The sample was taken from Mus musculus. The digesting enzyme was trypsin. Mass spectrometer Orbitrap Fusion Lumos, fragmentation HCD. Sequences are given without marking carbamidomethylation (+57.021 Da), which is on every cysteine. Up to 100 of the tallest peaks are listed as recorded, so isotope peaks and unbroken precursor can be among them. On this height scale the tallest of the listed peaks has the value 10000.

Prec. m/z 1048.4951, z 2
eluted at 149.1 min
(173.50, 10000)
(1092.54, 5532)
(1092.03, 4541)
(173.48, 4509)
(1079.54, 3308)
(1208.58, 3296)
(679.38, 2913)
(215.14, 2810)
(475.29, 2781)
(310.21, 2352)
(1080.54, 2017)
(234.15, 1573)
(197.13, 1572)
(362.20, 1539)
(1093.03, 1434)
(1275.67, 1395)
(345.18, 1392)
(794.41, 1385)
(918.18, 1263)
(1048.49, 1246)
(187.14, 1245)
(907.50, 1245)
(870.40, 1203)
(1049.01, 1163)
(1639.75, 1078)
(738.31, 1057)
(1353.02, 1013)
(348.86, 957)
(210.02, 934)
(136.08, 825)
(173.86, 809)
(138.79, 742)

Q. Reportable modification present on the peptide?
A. Yes. To report: deamidation on N13.

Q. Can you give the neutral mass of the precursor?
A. The m/z less the proton mass (1.00728), all multiplied by 2, is 2094.976 Da.

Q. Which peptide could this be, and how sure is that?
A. LTLEGCDVEGDIN(deam)GFIQSK
How sure: 0.99

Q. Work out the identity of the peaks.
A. y2 +SK 234.15; y3 +Q 362.20; y4 +I 475.29; y6 +GF 679.38; y7 +N(deam) 794.41; y8 +I 907.50; y10 +GD 1079.54; y11 +E 1208.58; y15 1639.75; b2 +LT 215.14; y3-NH3 345.18; b2-H2O 197.13; b3-H2O 310.21; b8-H2O 870.40; a2 187.14; prec++ 1048.49; y10 M+1 1080.54

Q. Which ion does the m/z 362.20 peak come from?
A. m/z 362.20 represents y3, namely the last 3 residues (QSK), charge 1+.

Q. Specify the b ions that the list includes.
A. b2.

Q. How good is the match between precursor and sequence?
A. With a calculated m/z of 1048.4963, the error comes to -1.1 ppm.

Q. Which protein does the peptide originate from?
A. Proline-serine-threonine phosphatase-interacting protein 1 (Pstpip1, P97814), residues 254 to 272.